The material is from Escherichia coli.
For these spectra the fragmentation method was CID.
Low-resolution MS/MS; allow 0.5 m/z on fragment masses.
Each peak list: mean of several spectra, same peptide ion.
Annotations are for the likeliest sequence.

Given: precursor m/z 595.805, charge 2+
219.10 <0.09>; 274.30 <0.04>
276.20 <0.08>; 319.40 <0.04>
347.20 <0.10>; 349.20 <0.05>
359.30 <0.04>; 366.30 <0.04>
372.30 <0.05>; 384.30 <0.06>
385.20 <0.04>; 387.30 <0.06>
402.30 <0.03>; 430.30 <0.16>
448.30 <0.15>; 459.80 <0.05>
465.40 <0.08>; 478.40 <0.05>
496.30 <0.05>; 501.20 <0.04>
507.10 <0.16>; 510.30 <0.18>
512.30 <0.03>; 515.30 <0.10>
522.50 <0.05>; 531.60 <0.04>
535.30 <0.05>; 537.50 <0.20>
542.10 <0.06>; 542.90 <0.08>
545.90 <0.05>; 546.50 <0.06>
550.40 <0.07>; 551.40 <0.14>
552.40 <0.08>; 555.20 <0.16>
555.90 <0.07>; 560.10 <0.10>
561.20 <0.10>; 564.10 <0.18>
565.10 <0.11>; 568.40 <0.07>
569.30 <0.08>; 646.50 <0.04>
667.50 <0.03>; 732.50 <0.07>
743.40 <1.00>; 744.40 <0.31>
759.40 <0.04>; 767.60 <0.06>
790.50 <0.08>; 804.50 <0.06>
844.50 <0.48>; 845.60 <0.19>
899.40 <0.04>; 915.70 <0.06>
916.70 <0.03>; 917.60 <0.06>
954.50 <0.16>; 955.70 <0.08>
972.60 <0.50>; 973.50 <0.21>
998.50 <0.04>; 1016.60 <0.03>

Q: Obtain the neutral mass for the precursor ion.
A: It is 1189.595 Da, since (m/z − 1.00728) × 2 gives that value.

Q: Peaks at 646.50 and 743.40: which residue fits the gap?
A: A difference of 96.90 is observed; it matches proline (P), residue mass 97.05.

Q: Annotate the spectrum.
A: 274.30 = y2 +VR | 387.30 = y3 +I | 515.30 = y4 +Q | 646.50 = y5 +M | 743.40 = y6 +P | 372.30 = y6++ | 844.50 = y7 +T | 972.60 = y9 +GA | 219.10 = b2 +AM[Oxidation] | 276.20 = b3 +G | 347.20 = b4 +A | 448.30 = b5 +T | 804.50 = b8 +PMQ | 917.60 = b9 +I | 1016.60 = b10 +V | 954.50 = y9-H2O | 551.40 = y10-H2O++ | 430.30 = b5-H2O | 899.40 = b9-H2O | 998.50 = b10-H2O | 744.40 = y6 isotope | 845.60 = y7 isotope | 973.50 = y9 isotope

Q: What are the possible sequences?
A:
1. AM[Oxidation]GATPMQIVR (prob. 99%)

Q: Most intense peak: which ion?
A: At m/z 743.40: y6, corresponding to the last 6 residues (PMQIVR), charge 1+.